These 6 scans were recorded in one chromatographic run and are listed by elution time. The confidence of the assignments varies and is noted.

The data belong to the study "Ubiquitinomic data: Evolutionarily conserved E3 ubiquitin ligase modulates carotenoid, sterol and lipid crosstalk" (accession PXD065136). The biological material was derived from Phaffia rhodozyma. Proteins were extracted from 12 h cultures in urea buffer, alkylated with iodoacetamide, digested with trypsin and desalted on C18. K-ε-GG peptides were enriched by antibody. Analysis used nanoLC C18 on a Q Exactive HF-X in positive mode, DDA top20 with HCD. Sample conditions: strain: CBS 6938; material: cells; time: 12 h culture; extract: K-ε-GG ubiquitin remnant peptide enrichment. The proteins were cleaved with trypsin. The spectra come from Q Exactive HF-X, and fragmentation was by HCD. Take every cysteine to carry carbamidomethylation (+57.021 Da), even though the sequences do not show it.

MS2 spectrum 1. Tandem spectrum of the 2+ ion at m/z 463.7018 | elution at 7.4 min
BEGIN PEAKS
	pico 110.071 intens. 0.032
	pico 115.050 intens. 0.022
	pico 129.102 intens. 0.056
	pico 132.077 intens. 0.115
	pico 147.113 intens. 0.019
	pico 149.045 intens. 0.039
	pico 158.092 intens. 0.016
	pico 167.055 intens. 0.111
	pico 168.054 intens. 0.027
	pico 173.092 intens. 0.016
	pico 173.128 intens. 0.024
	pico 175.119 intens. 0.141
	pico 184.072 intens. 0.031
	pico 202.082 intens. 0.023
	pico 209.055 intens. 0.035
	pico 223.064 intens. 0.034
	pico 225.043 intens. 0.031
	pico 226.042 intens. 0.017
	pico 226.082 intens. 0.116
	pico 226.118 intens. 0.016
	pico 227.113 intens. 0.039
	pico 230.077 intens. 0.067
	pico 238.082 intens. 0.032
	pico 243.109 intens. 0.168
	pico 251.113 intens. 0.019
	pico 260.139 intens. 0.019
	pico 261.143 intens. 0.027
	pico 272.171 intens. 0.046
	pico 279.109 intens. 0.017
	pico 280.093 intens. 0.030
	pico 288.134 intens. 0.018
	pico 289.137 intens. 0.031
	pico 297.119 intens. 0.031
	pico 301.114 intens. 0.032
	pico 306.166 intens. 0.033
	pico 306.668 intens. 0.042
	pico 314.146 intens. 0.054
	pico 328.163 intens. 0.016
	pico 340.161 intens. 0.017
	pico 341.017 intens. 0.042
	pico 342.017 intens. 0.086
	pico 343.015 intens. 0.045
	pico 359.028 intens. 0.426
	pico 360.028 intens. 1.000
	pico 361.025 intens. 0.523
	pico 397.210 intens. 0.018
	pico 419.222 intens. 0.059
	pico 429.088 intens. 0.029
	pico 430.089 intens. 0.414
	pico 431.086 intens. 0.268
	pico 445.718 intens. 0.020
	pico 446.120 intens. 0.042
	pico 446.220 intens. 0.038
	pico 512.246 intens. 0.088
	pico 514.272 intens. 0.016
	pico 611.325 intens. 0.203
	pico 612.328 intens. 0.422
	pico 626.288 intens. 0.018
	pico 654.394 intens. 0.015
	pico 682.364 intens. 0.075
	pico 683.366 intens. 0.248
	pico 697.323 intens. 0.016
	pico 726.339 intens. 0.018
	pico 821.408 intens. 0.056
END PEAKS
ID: NDANPSTHA, low, 60%
Fragment ions:
110.071: imm(H)
202.082: a_2
227.113: y_2
230.077: b_2
301.114: b_3
328.163: y_3
340.161: y_7-H2O++
512.246: y_5
626.288: y_6
697.323: y_7

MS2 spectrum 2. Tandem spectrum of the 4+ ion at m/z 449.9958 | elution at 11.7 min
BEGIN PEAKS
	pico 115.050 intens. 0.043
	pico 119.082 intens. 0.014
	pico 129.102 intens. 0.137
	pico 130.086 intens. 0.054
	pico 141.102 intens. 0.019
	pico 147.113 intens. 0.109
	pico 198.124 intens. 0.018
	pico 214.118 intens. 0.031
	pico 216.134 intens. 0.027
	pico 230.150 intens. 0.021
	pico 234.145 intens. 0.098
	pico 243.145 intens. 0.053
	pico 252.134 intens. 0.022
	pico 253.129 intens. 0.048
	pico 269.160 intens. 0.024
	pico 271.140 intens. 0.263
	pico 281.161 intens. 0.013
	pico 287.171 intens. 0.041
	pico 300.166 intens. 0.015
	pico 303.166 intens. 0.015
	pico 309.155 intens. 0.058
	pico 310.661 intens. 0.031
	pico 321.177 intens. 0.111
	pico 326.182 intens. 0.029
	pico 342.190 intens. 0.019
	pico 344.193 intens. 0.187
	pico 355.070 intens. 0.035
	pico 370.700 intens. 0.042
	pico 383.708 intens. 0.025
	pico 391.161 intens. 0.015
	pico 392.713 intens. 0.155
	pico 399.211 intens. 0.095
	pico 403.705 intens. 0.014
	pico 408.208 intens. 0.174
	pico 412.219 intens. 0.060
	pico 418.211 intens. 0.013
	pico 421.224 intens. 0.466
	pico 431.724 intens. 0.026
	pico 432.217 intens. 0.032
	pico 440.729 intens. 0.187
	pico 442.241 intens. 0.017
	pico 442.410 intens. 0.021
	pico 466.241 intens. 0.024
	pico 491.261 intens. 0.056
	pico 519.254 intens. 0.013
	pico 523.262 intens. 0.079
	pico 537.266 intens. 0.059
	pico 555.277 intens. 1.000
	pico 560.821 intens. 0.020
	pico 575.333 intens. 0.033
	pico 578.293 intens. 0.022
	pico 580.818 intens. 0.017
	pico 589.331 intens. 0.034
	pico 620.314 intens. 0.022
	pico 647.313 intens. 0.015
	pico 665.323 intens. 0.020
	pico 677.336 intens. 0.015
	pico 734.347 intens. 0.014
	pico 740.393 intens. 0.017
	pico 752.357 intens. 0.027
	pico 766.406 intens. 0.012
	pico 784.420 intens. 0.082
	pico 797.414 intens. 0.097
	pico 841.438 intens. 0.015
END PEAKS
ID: HAISEGTKSVTKFSSSK isolated at M+3, fairly high, 90%
Theoretical neutral mass: 1792.9319 Da
Matched intensity: 47%
Fragment ions:
129.102: y_1-H2O
130.086: y_1-NH3
147.113: y_1
216.134: y_2-H2O
230.150: internal TK
234.145: y_2
269.160: internal GTK-H2O
287.171: internal GTK
303.166: y_3-H2O
321.177: y_3
342.190: y_6++
383.708: y_7-H2O++
392.713: y_7++
408.208: y_4
537.266: y_5-H2O
555.277: y_5
766.406: y_7-H2O
784.420: y_7

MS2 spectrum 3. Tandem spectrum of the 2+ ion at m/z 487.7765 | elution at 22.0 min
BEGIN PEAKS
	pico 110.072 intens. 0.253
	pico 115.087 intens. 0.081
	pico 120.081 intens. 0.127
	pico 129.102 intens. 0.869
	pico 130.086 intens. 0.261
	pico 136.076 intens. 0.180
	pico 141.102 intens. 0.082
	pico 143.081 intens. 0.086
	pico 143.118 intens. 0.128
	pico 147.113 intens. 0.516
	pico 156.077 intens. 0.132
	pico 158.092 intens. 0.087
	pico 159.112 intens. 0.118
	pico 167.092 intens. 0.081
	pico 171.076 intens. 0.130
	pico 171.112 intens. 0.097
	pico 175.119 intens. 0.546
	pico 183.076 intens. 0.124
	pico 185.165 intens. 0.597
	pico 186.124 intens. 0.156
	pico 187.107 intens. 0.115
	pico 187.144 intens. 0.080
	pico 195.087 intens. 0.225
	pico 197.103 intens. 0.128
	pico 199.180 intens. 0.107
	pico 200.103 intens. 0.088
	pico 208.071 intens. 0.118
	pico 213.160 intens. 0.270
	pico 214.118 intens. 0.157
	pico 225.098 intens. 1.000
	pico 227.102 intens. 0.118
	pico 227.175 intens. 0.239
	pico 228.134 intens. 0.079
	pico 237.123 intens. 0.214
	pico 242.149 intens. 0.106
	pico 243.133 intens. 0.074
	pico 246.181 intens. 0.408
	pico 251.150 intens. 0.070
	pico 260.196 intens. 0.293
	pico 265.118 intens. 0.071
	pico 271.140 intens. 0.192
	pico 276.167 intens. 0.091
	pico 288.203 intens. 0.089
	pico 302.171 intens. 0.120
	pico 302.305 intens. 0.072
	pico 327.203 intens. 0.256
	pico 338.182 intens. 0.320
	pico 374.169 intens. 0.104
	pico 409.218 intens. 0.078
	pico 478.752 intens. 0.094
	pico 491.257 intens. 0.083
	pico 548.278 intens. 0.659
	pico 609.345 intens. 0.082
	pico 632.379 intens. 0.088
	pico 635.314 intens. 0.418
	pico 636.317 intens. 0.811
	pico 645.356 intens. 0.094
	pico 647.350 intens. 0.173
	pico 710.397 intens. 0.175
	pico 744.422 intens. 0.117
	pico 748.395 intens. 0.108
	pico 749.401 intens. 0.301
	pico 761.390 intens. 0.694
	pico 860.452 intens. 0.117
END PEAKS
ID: IVNVGSTAGR isolated at M+1, high, 99%
Theoretical neutral mass: 972.5352 Da
Matched intensity: 26%
Protein: Dehydrogenases with different specificities (Related to short-chain alcohol dehydrogenases) (A0A0F7SMX3)
Protein positions: 141-150
Fragment ions:
158.092: y_1-NH3
175.119: y_1
185.165: a_2
213.160: b_2
271.140: internal NVG
327.203: b_3
491.257: y_5
548.278: y_6
647.350: y_7
761.390: y_8
860.452: y_9

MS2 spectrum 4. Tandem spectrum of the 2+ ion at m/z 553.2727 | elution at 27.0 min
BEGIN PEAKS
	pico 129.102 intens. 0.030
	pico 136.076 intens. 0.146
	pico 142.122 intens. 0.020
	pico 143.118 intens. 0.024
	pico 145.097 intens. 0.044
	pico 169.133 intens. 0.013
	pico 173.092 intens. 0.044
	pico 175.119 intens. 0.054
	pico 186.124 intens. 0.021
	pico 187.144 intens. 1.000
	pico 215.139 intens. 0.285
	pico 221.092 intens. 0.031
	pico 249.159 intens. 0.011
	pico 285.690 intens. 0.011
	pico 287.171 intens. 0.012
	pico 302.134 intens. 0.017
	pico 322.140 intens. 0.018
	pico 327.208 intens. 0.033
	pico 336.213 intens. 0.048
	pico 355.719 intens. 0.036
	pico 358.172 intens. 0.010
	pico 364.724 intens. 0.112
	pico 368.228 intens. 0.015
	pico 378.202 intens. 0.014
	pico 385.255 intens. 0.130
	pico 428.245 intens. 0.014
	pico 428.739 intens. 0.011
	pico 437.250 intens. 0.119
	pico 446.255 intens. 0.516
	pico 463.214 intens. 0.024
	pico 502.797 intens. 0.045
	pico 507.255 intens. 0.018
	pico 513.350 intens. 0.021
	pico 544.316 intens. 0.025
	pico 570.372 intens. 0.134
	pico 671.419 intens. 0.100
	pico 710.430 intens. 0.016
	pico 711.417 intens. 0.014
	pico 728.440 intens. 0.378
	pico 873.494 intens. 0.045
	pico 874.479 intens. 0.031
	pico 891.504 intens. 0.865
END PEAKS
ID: unidentified

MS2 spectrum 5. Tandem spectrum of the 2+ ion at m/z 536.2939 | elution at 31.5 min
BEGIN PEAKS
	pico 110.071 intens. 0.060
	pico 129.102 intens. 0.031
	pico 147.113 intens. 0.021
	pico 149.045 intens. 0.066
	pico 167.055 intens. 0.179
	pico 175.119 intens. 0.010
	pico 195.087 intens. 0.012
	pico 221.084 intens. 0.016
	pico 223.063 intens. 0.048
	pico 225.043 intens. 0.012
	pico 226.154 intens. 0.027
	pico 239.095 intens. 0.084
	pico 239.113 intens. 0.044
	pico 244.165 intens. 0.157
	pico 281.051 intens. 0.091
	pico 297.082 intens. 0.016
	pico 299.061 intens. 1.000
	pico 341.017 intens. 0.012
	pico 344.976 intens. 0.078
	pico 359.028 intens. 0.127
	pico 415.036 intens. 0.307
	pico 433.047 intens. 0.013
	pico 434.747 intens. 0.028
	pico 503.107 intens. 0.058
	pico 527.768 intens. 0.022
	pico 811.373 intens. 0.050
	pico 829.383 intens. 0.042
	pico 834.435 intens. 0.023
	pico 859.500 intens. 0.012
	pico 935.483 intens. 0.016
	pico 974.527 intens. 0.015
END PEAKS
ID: PDTK[GG]DLLR, medium, 75%
Fragment ions:
175.119: y_1
859.500: y_6
974.527: y_7

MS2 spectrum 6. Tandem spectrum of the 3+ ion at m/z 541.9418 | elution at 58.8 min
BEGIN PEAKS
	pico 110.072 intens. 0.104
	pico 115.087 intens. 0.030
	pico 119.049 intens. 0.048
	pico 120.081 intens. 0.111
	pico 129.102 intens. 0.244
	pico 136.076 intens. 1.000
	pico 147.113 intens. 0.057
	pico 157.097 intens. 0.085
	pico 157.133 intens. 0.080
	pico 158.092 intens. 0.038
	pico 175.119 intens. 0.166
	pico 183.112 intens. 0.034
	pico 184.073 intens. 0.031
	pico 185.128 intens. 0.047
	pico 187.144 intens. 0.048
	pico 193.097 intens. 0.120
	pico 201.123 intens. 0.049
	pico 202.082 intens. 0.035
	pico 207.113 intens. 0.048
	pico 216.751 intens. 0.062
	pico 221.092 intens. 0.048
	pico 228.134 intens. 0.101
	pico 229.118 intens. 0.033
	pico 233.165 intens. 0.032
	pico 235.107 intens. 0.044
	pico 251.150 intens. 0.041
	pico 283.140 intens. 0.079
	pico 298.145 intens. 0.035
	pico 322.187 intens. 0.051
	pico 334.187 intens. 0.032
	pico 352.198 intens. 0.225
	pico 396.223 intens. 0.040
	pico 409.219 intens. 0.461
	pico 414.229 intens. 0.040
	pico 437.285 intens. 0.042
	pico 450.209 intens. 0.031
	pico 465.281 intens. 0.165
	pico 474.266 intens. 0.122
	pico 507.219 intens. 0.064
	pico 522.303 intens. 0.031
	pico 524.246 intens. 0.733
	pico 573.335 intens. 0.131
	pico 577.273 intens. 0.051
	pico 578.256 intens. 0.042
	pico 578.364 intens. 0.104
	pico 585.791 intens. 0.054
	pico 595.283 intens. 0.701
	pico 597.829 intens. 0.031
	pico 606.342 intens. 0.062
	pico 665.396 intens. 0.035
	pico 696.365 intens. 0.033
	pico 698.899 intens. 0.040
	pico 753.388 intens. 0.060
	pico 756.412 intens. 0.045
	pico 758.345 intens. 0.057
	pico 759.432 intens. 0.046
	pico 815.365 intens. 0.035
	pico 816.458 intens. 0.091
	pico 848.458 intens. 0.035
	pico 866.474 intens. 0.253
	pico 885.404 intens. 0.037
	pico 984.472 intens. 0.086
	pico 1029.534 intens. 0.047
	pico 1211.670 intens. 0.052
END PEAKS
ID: LTHILSSGGYAN[Deamidated]SFR, high, 99%
Theoretical neutral mass: 1622.8053 Da
Matched intensity: 73%
Protein: mitochondrial processing peptidase (A0A0F7SIP6)
Protein positions: 309-323
Fragment ions:
110.072: imm(H)
120.081: imm(F)
136.076: imm(Y)
158.092: y_1-NH3
175.119: y_1
183.112: internal LS-H2O
184.073: internal SGG-H2O
187.144: a_2
193.097: internal GY-CO
201.123: internal LS
202.082: internal SGG
207.113: internal YA-CO
221.092: internal GY
235.107: internal YA
251.150: internal HI
298.145: y_5++
322.187: y_2
334.187: b_3-H2O
352.198: b_3
396.223: b_8-H2O++
409.219: y_3
437.285: a_4
465.281: b_4
507.219: y_4-NH3
524.246: y_4
577.273: y_5-H2O
578.256: y_5-NH3
578.364: b_5
595.283: y_5
665.396: b_6
758.345: y_6
815.365: y_7
848.458: b_9-H2O
866.474: b_9
1029.534: b_10